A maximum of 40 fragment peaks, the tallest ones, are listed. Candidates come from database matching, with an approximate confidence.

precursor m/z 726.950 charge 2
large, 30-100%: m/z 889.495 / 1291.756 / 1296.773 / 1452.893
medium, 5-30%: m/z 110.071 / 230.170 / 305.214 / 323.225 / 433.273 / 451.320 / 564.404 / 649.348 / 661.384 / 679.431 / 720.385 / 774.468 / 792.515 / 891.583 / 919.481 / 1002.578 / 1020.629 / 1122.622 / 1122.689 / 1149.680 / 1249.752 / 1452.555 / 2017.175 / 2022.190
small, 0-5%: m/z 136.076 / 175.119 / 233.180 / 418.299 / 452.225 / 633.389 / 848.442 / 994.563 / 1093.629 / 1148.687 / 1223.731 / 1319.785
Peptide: [+304.2071]-QEVIDIK[+304.2071]
Confidence in the match: 99%
Runners-up: none
PTMs: a TMTpro tag on the N-terminus and a TMTpro tag on K7; Theoretical neutral mass: 1451.8845 Da; Cleavages seen: 6 of 6; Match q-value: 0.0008; From protein: Endoplasmic reticulum aminopeptidase 1 (Erap1, Q9JJ22); Location: 501-507; Neutral mass: 1451.885 Da; Residues the ladder does not order: none
Peak assignments:
mz,ion
305.21,tag ion
433.27,b1
451.32,y1
564.40,y2
633.39,a3
661.38,b3
679.43,y3
774.47,b4
792.52,y4
889.50,b5
891.58,y5
1002.58,b6
1020.63,y6
1452.89,parent

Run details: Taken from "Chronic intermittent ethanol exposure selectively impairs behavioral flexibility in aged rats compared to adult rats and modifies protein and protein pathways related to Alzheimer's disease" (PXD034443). The sample originates from Rattus norvegicus. Recorded for this sample: material: hippocampus; time: young adult (8 weeks old at start); tmt mix: ethanol gavage and water gavage rats; fraction: 22. Cleavage enzyme: trypsin. The instrument was Q Exactive HF.